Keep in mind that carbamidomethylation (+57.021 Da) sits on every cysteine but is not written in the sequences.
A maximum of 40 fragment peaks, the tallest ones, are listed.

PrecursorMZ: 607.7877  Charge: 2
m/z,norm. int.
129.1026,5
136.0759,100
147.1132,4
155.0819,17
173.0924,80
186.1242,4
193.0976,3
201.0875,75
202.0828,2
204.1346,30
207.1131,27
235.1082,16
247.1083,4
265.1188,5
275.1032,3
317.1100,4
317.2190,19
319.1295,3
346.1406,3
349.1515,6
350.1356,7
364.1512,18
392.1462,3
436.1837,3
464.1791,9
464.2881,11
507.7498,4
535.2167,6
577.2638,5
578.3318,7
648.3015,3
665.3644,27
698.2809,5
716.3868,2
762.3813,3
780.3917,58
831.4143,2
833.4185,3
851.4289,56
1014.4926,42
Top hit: AEYADSNFLGK - 99%
PTMs: none
Monoisotopic mass: 1213.5615 Da
Bonds covered: 9 of 10
Protein match: Porin (SMUL_3013, A0AA86DZD5)
Protein positions: 39-49
Organism: Sulfurospirillum multivorans
Measured neutral mass: 1213.561 Da
Residues whose order the peaks leave open: A1-E2
Assignments: 147.1132: y1 | 204.1346: y2 | 317.2190: y3 | 464.2881: y4 | 578.3318: y5 | 665.3644: y6 | 780.3917: y7 | 851.4289: y8 | 1014.4926: y9 | 507.7498: y9^2+ | 201.0875: b2 | 364.1512: b3 | 129.1026: y1-18 | 186.1242: y2-18 | 762.3813: y7-18 | 833.4185: y8-18 | 346.1406: b3-18 | 173.0924: a2 | 202.0828: int. SN | 207.1131: int. YA-28 | 235.1082: int. YA | 317.1100: int. DSN | 349.1515: int. SNF | 350.1356: int. YAD | 464.1791: int. DSNF | 136.0759: imm(Y)

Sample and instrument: Species listed for the study: Sulfurospirillum multivorans and Sulfurospirillum cavolei NBRC 109482. Sample conditions: material: cells; extract: crude extract, short SDS gel cleanup. Digestion of the proteins employed trypsin. Spectra were recorded on Orbitrap Fusion using HCD fragmentation.